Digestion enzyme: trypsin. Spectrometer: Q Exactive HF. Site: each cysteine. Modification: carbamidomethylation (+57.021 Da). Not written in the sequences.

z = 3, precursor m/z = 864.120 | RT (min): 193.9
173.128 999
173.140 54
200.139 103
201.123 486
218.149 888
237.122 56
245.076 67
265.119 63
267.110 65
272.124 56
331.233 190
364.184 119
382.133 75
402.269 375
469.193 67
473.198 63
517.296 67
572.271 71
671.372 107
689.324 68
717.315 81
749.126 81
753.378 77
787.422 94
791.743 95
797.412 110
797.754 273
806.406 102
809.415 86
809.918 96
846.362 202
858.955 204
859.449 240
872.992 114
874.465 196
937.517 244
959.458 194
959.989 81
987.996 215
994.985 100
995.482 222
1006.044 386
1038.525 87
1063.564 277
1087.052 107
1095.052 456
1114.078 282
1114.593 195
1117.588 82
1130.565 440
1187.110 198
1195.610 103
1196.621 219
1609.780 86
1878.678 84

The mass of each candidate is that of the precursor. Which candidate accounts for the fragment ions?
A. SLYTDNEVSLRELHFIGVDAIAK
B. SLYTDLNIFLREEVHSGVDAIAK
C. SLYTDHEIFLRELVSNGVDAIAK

C

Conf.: 0.99
Ions assigned: a2 173.128 | y2 218.149 | b2 201.123 | b19++ 1095.052 | b20++ 1130.565 | y18++ 1006.044 | y4 402.269 | y20++ 1114.078 | y19++ 1063.564 | y17++ 937.517 | b14++ iso1 859.449 | b17++ 987.996 | b14++ 858.955 | b7 846.362 | b21++ 1187.110 | y9 874.465 | b8 959.458 | y3 331.233 | b3 364.184 | y16++ 872.992 | y21+++ 797.412 | y2-H2O 200.139 | y21++ 1195.610 | b13++ iso1 809.918 | y8 787.422 | b13++ 809.415 | b6 717.315 | internal DHE 382.133 | a6 689.324 | y5 517.296 | internal HE 267.110 | internal YT 265.119 | internal YT-CO 237.122 | internal GVD 272.124